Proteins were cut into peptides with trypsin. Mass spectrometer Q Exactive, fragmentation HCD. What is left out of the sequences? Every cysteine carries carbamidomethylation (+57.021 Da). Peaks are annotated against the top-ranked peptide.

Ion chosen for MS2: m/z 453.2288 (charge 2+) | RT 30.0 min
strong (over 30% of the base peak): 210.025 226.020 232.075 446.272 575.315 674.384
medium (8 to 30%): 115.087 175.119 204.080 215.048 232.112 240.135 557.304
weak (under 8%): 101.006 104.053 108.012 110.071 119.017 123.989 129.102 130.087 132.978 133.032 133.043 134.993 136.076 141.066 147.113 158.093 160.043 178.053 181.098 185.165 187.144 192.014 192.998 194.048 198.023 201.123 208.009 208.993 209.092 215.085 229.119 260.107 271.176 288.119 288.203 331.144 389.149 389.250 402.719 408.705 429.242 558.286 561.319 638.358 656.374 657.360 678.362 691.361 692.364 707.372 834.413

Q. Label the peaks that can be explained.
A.
175.119: y1
288.203: y2
389.250: y3
446.272: y4
575.315: y5
674.384: y6
834.413: y7
232.075: b2
331.144: b3
158.093: y1-NH3
271.176: y2-NH3
429.242: y4-NH3
557.304: y5-H2O
558.286: y5-NH3
656.374: y6-H2O
657.360: y6-NH3
408.705: y7-H2O 2+
204.080: a2
201.123: int(VE-CO)
229.119: int(VE)
232.112: int(CV-CO)
260.107: int(CV)
288.119: int(EGT)
389.149: int(CVE)
133.043: immonium C(cam)

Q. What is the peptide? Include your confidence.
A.
* ACVEGTLR: 99%

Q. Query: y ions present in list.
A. y1, y2, y3, y4, y5, y6 and y7.

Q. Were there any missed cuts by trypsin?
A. No missed sites.

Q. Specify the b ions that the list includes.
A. b2 and b3.

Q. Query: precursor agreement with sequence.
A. The m/z calculates to 453.2291, so the error is -0.7 ppm.